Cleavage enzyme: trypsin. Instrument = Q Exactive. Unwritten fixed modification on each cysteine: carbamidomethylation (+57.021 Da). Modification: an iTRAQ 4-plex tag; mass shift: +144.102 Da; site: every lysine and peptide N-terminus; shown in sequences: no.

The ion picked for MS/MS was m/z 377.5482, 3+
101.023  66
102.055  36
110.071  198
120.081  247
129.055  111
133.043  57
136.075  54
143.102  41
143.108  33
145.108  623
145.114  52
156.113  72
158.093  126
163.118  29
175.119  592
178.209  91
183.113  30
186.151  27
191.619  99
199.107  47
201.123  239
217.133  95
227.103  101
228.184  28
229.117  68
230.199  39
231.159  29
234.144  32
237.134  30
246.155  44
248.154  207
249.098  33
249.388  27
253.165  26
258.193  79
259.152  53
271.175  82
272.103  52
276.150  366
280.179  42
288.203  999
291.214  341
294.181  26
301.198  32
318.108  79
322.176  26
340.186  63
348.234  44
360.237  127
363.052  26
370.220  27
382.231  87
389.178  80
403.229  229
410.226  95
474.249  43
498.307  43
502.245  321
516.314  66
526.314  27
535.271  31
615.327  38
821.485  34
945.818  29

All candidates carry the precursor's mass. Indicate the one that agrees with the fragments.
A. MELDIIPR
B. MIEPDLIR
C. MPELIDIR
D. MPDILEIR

Which one? C, MPELIDIR. b and y ions matched to peaks: 2 for A, 5 for B, 7 for C and 3 for D.

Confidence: firm, 99%
Marked peaks: 288.203: y2; 145.108: whole tag; 175.119: y1; 276.150: b1; 502.245: b3; 201.123: internal-ID-CO; 403.229: y3; 248.154: a1; 158.093: y1-NH3; 227.103: internal-PE; 271.175: y2-NH3; 229.117: internal-ID; 516.314: y4; 340.186: internal-PEL; 199.107: internal-PE-CO; 474.249: a3; 498.307: y4-H2O; 615.327: b4; 102.055: imm. E; 322.176: internal-PEL-H2O